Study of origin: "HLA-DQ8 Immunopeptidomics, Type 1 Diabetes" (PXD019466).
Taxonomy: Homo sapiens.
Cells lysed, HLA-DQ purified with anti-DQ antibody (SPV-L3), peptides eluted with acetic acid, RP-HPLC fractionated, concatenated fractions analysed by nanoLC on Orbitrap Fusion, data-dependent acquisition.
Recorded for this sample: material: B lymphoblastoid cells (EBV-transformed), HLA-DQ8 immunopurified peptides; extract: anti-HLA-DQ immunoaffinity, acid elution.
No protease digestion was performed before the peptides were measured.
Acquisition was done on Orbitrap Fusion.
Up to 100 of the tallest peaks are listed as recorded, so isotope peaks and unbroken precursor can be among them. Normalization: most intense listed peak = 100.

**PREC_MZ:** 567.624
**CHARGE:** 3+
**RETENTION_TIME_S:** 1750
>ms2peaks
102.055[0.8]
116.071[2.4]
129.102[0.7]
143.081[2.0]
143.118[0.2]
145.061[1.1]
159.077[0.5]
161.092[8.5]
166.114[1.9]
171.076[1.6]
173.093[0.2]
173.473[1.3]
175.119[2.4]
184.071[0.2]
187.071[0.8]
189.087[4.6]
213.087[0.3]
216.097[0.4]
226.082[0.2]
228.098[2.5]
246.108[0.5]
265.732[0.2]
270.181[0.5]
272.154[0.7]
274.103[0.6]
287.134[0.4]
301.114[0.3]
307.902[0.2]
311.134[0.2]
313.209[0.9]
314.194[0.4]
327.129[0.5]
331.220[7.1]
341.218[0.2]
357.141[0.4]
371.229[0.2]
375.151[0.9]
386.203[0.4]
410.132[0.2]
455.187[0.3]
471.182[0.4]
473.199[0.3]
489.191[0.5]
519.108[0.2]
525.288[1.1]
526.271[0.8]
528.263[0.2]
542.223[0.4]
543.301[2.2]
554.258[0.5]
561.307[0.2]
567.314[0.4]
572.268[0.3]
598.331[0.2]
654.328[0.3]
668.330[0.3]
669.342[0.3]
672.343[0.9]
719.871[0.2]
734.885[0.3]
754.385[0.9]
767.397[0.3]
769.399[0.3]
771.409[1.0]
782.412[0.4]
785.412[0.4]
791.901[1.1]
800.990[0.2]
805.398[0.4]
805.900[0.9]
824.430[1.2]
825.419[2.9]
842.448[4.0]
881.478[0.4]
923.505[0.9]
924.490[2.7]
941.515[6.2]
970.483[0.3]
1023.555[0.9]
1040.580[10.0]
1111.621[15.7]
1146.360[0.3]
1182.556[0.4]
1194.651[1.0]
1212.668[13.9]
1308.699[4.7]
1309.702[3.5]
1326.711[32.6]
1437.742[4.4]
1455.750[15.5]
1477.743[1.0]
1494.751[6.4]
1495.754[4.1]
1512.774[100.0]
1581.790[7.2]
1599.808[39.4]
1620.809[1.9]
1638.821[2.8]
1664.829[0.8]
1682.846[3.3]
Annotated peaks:
- y(14), 1512.774
- y(15), 1599.808
- y(12), 1326.711
- y(10), 1111.621
- y(13), 1455.750
- y(11), 1212.668
- y(9), 1040.580
- a(2), 161.092
- y(15)-H2O, 1581.790
- y(2), 331.220
- y(8), 941.515
- y(12)-H2O, 1308.699
- b(2), 189.087
- y(13)-H2O, 1437.742
- y(7), 842.448
- y(12)-H2O isotope, 1309.702
- y(7)-NH3, 825.419
- y(8)-NH3, 924.490
- b(3)-H2O, 228.098
- y(1), 175.119
- y(4), 543.301
- y(2)^2, 166.114
- b(2)-H2O, 171.076
- y(7)-H2O, 824.430
- internal-SG, 145.061
- y(4)-H2O, 525.288
- y(15)-NH3^2, 791.901
- y(11)-H2O, 1194.651
- y(6), 771.409
- b(4), 375.151
- y(9)-NH3, 1023.555
- y(2)-H2O, 313.209
- y(5), 672.343
- y(8)-H2O, 923.505
- y(6)-NH3, 754.385
- internal-GE, 187.071
- y(4)-NH3, 526.271
- immonium E, 102.055
- y(4)^2, 272.154
- internal-SGE, 274.103
- b(3), 246.108
- internal-AVV, 270.181
- internal-GE-CO, 159.077
- b(5), 489.191
- internal-NT, 216.097
- b(5)-H2O, 471.182
- b(4)-H2O, 357.141
- y(2)-NH3, 314.194
- internal-NTAV, 386.203
- internal-NTA, 287.134
- y(5)-H2O, 654.328
- internal-GEN, 301.114
- internal-PD, 213.087
- internal-TAVV, 371.229
- internal-AVVA, 341.218
- y(13)-NH3^2, 719.871
- internal-TA, 173.093
Possible sequences:
1) TSGENTAVVAVEPDRR (almost certain)
Mods: none | Molecular formula: C69H117N23O27 | Bonds covered: 14 of 15 | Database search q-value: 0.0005 | Precursor neutral mass: 1699.850 Da